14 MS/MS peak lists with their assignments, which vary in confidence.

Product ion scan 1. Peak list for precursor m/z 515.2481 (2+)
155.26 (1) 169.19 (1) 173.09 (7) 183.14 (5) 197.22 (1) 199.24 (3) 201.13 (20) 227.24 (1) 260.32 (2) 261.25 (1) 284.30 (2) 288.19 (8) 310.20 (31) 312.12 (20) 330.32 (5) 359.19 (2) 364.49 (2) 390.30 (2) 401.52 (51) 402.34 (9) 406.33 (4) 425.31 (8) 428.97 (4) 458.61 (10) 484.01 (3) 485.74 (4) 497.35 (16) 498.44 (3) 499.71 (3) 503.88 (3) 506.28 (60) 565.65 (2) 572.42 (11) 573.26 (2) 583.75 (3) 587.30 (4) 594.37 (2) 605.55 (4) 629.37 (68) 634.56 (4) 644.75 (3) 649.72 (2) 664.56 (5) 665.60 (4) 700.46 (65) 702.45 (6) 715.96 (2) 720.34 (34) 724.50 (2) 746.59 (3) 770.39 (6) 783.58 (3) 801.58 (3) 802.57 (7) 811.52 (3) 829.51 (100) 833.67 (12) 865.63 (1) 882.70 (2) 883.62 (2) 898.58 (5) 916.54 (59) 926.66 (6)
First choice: ISEAGFDYK
Confidence: confident, 99%
Marked peaks: 183.14 (b2-H2O), 201.13 (b2), 310.20 (y2), 330.32 (b3), 401.52 (b4), 402.34 (b4 M+1), 425.31 (y3), 458.61 (y8(2+)), 506.28 (precursor-H2O(2+)), 572.42 (y4), 573.26 (y4 M+1), 587.30 (b6-H2O), 605.55 (b6), 629.37 (y5), 700.46 (y6), 702.45 (b7-H2O), 720.34 (b7), 811.52 (y7-H2O), 829.51 (y7), 898.58 (y8-H2O), 916.54 (y8)

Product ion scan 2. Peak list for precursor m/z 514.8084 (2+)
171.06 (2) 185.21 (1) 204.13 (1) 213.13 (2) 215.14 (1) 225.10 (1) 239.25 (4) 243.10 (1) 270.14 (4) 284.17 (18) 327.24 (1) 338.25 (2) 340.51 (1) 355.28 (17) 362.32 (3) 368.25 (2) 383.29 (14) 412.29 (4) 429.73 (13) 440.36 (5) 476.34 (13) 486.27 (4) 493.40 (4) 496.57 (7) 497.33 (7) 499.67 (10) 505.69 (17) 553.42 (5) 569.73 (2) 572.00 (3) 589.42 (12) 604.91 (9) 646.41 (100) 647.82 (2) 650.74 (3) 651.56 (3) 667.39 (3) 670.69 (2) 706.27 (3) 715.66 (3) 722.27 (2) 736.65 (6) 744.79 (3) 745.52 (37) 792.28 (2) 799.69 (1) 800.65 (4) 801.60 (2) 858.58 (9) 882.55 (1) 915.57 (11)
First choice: IGLVGINGTGK
Confidence: confident, 99%
Marked peaks: 171.06 (b2), 284.17 (b3), 355.28 (a4), 362.32 (y4), 383.29 (b4), 429.73 (y9(2+)), 440.36 (b5), 476.34 (y5), 505.69 (precursor-H2O(2+)), 553.42 (b6), 589.42 (y6), 646.41 (y7), 667.39 (b7), 745.52 (y8), 858.58 (y9), 882.55 (b10), 915.57 (y10)

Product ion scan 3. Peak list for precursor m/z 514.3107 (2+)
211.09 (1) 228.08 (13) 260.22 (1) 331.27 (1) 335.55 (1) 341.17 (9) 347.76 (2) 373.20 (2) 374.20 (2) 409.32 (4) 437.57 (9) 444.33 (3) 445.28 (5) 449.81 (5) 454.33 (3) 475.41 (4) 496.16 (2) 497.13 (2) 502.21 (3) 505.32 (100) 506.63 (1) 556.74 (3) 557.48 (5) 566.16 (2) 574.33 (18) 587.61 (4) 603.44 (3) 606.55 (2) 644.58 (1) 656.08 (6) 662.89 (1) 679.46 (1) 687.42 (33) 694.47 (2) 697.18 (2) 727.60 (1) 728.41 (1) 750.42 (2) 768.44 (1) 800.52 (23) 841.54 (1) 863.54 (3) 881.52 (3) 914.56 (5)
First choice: INILEANIK
Confidence: confident, 99%
Marked peaks: 211.09 (b2-NH3), 228.08 (b2), 260.22 (y2), 341.17 (b3), 374.20 (y3), 445.28 (y4), 454.33 (b4), 505.32 (precursor-H2O(2+)), 574.33 (y5), 687.42 (y6), 750.42 (b7-H2O), 768.44 (b7), 800.52 (y7), 863.54 (b8-H2O), 881.52 (b8), 914.56 (y8)

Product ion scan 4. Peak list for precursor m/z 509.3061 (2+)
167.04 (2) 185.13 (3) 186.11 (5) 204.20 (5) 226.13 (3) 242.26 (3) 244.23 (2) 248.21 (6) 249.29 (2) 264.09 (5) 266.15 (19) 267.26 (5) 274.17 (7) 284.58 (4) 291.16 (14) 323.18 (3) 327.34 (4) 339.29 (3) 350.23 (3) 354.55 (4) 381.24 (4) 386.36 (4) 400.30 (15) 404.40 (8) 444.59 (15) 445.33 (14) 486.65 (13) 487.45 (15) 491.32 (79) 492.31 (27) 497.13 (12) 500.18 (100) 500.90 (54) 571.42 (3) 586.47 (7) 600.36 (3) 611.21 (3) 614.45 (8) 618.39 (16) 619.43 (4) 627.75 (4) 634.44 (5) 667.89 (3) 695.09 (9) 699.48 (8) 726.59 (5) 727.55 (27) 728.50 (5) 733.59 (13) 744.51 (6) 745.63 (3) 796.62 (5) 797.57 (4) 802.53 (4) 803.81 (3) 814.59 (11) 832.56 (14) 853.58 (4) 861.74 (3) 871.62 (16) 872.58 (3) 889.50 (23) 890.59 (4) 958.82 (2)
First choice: RKDTLLSGK
Confidence: confident, 99%
Marked peaks: 204.20 (y2), 274.17 (y3-NH3), 291.16 (y3), 386.36 (y4-H2O), 400.30 (b3), 404.40 (y4), 500.18 (precursor-H2O(2+)), 586.47 (a5), 614.45 (b5), 618.39 (y6), 619.43 (y6 M+1), 727.55 (b6), 728.50 (b6 M+1), 733.59 (y7), 796.62 (b7-H2O), 814.59 (b7), 853.58 (b8-H2O), 861.74 (y8), 871.62 (b8), 872.58 (b8 M+1)

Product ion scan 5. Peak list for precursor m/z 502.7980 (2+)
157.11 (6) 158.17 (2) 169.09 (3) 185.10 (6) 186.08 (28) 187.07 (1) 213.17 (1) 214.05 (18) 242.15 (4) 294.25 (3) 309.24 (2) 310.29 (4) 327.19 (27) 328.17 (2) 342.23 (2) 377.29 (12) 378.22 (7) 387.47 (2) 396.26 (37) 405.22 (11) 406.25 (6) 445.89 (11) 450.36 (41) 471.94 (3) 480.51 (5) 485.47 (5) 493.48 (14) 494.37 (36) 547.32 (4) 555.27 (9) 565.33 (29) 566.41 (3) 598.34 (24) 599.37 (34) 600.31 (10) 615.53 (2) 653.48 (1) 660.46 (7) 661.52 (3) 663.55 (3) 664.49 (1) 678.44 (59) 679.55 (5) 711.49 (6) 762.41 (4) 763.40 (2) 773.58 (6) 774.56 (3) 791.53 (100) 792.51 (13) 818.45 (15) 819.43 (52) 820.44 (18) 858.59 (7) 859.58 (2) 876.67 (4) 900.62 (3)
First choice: NVLLDRFK
Confidence: confident, 99%
Marked peaks: 186.08 (a2), 214.05 (b2), 294.25 (y2), 309.24 (b3-H2O), 310.29 (b3-NH3), 327.19 (b3), 396.26 (y6(2+)), 445.89 (y7(2+)), 450.36 (y3), 547.32 (y4-H2O), 555.27 (b5), 565.33 (y4), 566.41 (y4 M+1), 660.46 (y5-H2O), 661.52 (y5-H2O M+1), 678.44 (y5), 679.55 (y5 M+1), 711.49 (b6), 773.58 (y6-H2O), 791.53 (y6), 792.51 (y6 M+1), 858.59 (b7), 859.58 (b7 M+1)

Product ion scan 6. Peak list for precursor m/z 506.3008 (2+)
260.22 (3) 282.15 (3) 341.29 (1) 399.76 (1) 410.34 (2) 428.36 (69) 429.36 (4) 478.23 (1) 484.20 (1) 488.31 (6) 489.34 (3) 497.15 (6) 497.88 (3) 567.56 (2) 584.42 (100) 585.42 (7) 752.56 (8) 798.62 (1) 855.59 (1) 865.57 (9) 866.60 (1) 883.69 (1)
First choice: RLAQDPALK
Confidence: confident, 99%
Marked peaks: 260.22 (y2), 341.29 (b3), 428.36 (y4), 429.36 (y4 M+1), 584.42 (b5), 585.42 (b5 M+1), 752.56 (b7), 865.57 (b8), 866.60 (b8 M+1)

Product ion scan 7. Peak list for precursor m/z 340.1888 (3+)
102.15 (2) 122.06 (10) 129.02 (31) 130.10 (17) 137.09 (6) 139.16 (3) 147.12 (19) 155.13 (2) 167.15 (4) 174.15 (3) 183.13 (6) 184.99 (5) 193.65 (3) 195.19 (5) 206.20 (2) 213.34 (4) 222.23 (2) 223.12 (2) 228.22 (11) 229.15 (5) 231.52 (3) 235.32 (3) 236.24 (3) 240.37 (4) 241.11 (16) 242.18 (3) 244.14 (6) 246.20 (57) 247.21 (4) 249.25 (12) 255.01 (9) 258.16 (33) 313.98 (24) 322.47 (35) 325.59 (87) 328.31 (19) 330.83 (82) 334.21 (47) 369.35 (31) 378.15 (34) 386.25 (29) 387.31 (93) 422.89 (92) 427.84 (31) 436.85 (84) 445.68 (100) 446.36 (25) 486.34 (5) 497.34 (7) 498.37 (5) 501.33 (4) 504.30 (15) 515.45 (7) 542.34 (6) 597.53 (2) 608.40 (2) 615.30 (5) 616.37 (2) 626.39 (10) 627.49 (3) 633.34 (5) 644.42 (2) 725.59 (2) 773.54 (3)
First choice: TRKEEEVK
Confidence: confident, 99%
Marked peaks: 129.02 (y1-H2O), 147.12 (y1), 193.65 (b3(2+)), 228.22 (y2-H2O), 241.11 (b2-NH3), 246.20 (y2), 249.25 (b4-H2O(2+)), 258.16 (b2 or b4(2+)), 313.98 (b5-H2O(2+) or b5-NH3(2+)), 322.47 (b5(2+)), 334.21 (precursor-H2O(3+)), 378.15 (b6-H2O(2+)), 386.25 (b3), 387.31 (b6(2+)), 427.84 (b7-H2O(2+)), 436.85 (b7(2+)), 504.30 (y4), 615.30 (y5-H2O), 616.37 (y5-H2O M+1), 626.39 (b5-H2O), 627.49 (b5-H2O M+1), 633.34 (y5), 644.42 (b5)

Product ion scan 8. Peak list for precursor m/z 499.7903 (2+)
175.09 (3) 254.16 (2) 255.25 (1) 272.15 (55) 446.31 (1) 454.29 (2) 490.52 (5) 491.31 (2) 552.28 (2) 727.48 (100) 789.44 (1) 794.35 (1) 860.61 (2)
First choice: AGLLTRDPR
Confidence: fairly confident, 90%
Marked peaks: 175.09 (y1), 254.16 (y2-H2O), 272.15 (y2), 727.48 (b7)

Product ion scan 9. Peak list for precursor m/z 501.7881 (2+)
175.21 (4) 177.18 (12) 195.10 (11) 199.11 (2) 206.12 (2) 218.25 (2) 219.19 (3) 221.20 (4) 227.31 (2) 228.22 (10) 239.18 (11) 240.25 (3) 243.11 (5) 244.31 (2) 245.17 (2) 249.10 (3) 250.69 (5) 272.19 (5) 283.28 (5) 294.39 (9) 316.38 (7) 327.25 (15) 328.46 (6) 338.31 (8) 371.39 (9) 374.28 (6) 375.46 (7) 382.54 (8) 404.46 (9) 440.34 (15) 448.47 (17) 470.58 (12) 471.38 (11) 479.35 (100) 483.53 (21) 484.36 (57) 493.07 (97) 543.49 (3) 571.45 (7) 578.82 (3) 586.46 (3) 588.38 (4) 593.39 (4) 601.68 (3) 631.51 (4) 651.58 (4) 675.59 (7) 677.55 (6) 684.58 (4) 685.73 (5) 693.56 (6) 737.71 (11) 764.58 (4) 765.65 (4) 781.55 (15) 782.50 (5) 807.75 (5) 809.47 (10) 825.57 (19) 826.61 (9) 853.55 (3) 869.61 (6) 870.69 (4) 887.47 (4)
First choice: none found

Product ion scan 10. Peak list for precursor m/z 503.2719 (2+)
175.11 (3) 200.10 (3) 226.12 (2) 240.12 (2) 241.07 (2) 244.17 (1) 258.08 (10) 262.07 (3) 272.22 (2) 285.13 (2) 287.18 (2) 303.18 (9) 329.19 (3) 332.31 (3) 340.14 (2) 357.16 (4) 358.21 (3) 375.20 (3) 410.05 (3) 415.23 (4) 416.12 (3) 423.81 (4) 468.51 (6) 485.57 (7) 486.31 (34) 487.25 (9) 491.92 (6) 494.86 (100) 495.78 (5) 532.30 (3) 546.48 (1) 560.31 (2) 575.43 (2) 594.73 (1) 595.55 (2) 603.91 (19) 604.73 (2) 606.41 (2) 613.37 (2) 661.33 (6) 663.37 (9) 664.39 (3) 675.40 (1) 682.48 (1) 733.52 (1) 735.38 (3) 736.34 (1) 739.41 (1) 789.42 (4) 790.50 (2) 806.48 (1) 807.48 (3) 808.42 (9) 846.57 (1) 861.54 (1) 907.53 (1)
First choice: no confident match

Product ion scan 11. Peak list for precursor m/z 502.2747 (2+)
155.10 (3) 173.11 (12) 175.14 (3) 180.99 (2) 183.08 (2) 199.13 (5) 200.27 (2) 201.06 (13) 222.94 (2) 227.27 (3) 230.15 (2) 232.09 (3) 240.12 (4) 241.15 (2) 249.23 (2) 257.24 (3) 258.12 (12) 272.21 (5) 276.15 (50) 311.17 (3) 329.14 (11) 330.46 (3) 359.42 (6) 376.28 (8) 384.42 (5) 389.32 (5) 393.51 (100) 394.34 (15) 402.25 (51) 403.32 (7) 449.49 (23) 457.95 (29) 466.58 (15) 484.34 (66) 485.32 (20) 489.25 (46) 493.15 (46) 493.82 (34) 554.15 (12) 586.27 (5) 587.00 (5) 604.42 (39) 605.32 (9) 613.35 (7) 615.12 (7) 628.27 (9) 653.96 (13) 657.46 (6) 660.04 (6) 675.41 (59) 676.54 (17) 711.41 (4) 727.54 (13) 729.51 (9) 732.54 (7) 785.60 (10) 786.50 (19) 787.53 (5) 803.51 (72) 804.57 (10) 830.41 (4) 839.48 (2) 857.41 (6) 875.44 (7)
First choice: EAKEKAAEK
Confidence: tentative, 40%
Runners-up: EKAEKAAEK (doubtful, 30%)
Marked peaks, assuming the first: 173.11 (a2), 183.08 (b2-H2O), 201.06 (b2), 258.12 (y2-H2O), 276.15 (y2), 311.17 (b3-H2O), 329.14 (b3), 402.25 (y7(2+)), 493.15 (precursor-H2O(2+)), 586.27 (b5), 675.41 (y6), 676.54 (y6 M+1), 711.41 (b7-NH3), 786.50 (y7-NH3), 787.53 (y7-NH3 M+1), 803.51 (y7), 804.57 (y7 M+1), 839.48 (b8-H2O)

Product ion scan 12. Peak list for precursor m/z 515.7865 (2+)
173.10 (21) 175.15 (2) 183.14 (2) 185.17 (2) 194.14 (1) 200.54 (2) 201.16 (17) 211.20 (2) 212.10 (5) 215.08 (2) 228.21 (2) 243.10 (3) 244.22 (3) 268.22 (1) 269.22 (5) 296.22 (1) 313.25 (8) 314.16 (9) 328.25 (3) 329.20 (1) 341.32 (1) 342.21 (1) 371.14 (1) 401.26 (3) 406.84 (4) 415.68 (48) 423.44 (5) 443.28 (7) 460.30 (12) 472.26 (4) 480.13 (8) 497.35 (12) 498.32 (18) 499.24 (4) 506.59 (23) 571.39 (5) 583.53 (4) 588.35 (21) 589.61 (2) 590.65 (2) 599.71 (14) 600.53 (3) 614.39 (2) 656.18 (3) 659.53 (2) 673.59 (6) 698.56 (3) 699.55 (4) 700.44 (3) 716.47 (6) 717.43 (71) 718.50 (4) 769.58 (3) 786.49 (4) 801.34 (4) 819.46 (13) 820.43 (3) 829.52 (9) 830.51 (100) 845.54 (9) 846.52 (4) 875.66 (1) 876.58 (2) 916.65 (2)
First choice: ALEEKERR
Confidence: fairly confident, 95%
Marked peaks: 175.15 (y1), 185.17 (b2), 296.22 (b3-H2O), 313.25 (y2-H2O), 314.16 (b3), 460.30 (y3), 506.59 (precursor-H2O(2+)), 588.35 (y4), 717.43 (y5), 718.50 (y5 M+1), 829.52 (y6-NH3)

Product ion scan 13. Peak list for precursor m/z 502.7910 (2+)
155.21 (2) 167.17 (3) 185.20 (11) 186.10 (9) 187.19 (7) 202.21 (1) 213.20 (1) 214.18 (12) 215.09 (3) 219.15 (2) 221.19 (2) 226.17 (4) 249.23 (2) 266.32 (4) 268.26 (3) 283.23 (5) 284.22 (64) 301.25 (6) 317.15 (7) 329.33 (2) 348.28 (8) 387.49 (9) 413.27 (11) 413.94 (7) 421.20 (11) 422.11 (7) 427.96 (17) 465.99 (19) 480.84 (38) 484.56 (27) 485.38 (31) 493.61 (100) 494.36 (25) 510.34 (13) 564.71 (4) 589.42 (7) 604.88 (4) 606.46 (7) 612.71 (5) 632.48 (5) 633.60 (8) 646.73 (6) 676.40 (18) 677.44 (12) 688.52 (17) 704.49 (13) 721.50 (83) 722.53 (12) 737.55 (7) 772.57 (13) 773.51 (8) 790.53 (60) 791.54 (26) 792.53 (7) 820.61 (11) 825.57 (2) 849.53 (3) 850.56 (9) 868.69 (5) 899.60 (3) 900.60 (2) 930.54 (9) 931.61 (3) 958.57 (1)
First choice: no peptide assigned

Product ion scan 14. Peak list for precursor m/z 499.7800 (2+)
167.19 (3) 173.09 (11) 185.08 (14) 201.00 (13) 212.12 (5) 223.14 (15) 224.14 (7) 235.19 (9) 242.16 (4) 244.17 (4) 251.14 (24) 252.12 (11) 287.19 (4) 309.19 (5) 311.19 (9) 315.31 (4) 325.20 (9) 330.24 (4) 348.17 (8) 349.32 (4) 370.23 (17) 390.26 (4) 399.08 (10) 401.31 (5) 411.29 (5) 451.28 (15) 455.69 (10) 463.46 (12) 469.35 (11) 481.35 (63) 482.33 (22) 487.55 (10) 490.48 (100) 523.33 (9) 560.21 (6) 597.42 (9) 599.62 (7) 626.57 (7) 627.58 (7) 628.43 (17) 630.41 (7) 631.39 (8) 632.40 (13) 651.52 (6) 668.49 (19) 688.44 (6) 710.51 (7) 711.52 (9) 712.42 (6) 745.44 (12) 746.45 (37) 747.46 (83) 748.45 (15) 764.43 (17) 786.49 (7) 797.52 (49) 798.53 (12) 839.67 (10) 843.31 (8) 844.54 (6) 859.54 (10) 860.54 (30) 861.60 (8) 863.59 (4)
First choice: not identified

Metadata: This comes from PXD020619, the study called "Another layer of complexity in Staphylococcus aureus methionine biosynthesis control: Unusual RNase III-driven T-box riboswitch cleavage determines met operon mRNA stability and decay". Species sampled: Staphylococcus aureus subsp. aureus str. Newman. Sample details: strain: Newman; material: cells; medium: chemically defined medium without methionine; treatment: methionine addition after methionine deprivation; dose: 10 mM methionine. Digestion of the proteins employed trypsin. MS2 resolution: low (0.5 m/z tolerance).